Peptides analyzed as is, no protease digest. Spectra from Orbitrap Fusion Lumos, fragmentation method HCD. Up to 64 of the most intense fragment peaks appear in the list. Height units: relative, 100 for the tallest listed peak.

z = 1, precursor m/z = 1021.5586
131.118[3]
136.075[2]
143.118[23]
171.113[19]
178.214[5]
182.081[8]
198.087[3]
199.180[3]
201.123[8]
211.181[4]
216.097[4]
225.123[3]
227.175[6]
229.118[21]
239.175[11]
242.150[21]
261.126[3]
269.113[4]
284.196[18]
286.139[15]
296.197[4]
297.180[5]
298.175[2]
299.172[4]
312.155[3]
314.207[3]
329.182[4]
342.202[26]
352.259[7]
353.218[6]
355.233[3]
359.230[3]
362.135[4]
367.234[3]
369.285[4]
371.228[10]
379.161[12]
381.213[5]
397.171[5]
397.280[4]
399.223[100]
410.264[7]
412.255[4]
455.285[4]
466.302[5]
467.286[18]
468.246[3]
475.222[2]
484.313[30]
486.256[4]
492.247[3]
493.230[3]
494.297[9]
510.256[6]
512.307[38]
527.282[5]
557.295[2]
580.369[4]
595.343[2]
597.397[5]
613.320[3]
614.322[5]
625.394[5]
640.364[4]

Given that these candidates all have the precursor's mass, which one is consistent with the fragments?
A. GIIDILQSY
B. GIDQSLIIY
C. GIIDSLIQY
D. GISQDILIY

A - GIIDILQSY.

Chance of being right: 99%
Fragment matches: [(399.223, "b4"), (512.307, "b5"), (484.313, "a5"), (342.202, "internal IID"), (143.118, "a2"), (229.118, "internal ID"), (242.150, "internal LQ"), (171.113, "b2"), (284.196, "b3"), (379.161, "y3-H2O"), (371.228, "a4"), (494.297, "b5-H2O"), (182.081, "y1"), (201.123, "internal ID-CO"), (227.175, "internal II"), (510.256, "y4"), (381.213, "b4-H2O"), (397.171, "y3"), (625.394, "b6"), (597.397, "a6"), (329.182, "internal LQS"), (455.285, "internal IIDI"), (269.113, "y2"), (216.097, "internal QS"), (492.247, "y4-H2O"), (199.180, "internal II-CO"), (355.233, "internal ILQ"), (198.087, "internal QS-H2O"), (493.230, "y4-NH3"), (136.075, "imm(Y)")]